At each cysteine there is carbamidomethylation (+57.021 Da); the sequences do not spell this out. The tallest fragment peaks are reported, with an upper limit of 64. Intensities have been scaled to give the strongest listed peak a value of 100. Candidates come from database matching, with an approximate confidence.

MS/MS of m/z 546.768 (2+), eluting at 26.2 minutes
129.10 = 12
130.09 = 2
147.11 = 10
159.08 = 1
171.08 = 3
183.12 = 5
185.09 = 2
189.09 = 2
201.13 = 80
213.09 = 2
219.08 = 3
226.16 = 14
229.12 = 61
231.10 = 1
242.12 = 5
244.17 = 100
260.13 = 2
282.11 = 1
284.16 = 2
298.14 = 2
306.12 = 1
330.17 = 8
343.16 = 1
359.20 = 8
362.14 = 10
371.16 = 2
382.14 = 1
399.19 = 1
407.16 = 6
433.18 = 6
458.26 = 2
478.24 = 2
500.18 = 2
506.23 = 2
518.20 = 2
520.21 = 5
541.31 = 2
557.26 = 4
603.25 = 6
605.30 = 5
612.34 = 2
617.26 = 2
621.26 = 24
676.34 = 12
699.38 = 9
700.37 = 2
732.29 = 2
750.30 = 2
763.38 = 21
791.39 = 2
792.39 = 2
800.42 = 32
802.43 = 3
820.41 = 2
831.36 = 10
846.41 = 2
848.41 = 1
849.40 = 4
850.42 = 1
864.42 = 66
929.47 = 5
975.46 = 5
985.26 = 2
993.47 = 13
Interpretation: VETSAM[+15.9949]VDPK
Conf.: 99%
Next best: n/a
Monoisotopic mass: 1091.5169 Da | Matched intensity: 84% | Taxon: Homo sapiens | Precursor neutral mass: 1091.521 Da
Fragment ions:
y1-H2O 129.10
y1-NH3 130.09
y1 147.11
int(SA) 159.08
int(TS-H2O) 171.08
int(DP-CO) 185.09
int(TS) 189.09
a2 201.13
int(DP) 213.09
int(AM[+15.9949]) 219.08
y2-H2O 226.16
b2 229.12
int(ET) 231.10
int(TSA-H2O) 242.12
y2 244.17
int(TSA) 260.13
int(SAM[+15.9949]) 306.12
b3 330.17
y3 359.20
int(M[+15.9949]VD) 362.14
b4-H2O 399.19
int(TSAM[+15.9949]) 407.16
int(AM[+15.9949]VD) 433.18
y4 458.26
y5 605.30
y6-CH4SO 612.34
b6-H2O 617.26
y6 676.34
y7 763.38
y8-CH4SO 800.42
b8-H2O 831.36
y8-H2O 846.41
y8 864.42
y9-CH4SO 929.47
y9-H2O 975.46
y9 993.47

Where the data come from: The origin of the sample is Homo sapiens. The sample was digested using trypsin. MS/MS fragmentation: HCD.